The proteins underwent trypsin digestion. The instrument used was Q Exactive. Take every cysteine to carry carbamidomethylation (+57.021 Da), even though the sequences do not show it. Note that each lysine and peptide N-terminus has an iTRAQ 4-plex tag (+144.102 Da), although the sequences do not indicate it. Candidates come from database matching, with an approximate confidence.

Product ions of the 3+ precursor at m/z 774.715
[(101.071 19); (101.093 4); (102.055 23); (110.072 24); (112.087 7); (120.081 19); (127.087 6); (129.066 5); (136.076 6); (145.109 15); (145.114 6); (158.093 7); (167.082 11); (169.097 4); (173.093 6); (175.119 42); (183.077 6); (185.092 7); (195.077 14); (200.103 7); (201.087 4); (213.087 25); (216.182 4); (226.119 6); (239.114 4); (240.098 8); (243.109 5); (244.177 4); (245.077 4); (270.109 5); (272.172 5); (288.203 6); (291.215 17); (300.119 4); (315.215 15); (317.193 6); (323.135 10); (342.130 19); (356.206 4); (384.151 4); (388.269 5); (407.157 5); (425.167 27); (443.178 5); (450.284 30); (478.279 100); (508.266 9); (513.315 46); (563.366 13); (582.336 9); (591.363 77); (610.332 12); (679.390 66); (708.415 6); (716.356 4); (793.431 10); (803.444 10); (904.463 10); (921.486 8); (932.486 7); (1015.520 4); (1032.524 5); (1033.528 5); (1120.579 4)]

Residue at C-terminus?
Arginine (R)

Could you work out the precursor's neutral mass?
The neutral mass is 2321.123 Da, from (m/z − 1.00728) × 3.

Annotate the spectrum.
101.071: immonium Q | 102.055: immonium E | 112.087: immonium R-NH3 | 136.076: immonium Y | 145.109: whole tag | 158.093: y1-NH3 | 173.093: internal TA | 175.119: y1 | 185.092: internal PD-CO | 200.103: internal AQ | 213.087: internal PD | 216.182: a1 | 226.119: internal PQ | 243.109: internal QN | 244.177: b1 | 245.077: internal DE | 288.203: y2 | 315.215: b2 | 342.130: internal PDE | 443.178: internal PDET | 450.284: a3 | 478.279: b3 | 513.315: y4 | 563.366: a4 | 582.336: y5-H3PO4 | 591.363: b4 | 679.390: y6-H3PO4 | 793.431: y7-H3PO4 | 803.444: b6 | 921.486: y8-H3PO4 | 932.486: b7 | 1015.520: b8-H2O | 1033.528: b8 | 1120.579: y10-H3PO4

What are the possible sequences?
VAYIPDETAAQQNPS[Phospho]PQLR
Estimated probability: 99%
Not ruled out: none

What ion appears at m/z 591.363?
The peak at m/z 591.363 is the ion b4, which here means the first 4 residues (VAYI), charge 1+.

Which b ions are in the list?
b1, b2, b3, b4, b6, b7 and b8.

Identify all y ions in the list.
y1, y2 and y4.